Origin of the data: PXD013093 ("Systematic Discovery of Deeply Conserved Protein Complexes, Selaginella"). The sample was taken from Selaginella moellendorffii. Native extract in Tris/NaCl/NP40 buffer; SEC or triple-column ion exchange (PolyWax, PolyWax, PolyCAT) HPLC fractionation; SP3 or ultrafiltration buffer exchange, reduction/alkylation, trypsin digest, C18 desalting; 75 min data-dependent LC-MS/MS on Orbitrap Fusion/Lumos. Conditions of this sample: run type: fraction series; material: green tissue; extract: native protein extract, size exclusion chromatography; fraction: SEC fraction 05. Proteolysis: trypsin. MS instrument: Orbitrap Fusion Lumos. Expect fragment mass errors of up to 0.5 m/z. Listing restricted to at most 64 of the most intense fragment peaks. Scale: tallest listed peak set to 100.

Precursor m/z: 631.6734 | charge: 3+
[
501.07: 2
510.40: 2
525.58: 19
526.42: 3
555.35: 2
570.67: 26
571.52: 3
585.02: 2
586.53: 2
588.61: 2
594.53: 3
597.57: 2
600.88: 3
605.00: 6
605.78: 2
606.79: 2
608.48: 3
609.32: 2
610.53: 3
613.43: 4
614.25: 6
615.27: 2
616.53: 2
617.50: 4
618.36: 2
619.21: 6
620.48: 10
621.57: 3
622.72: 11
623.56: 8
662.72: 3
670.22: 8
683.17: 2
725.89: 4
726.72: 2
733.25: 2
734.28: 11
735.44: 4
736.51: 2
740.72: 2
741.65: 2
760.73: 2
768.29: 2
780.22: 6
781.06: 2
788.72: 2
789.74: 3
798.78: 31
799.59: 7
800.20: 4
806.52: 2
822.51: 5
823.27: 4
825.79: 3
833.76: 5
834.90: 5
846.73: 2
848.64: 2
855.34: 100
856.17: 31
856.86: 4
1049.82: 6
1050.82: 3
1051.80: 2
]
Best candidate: ALLEQPYLKDDTM[+15.9949]LVK, probability 90%
Mods: oxidation on M13
Monoisotopic mass: 1891.9965 Da
Precursor mass error: +1.0 ppm
Share of listed intensity explained: 41%
Bond coverage: 4 of 15
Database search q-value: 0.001
Protein: Elongation factor Ts (SELMODRAFT_40704, D8T3V5)
Taxon: Selaginella moellendorffii
Neutral mass: 1891.998 Da
Assigned peaks:
* 855.34 = y14^2
* 798.78 = y13^2
* 570.67 = y14^3
* 734.28 = y12^2
* 555.35 = b5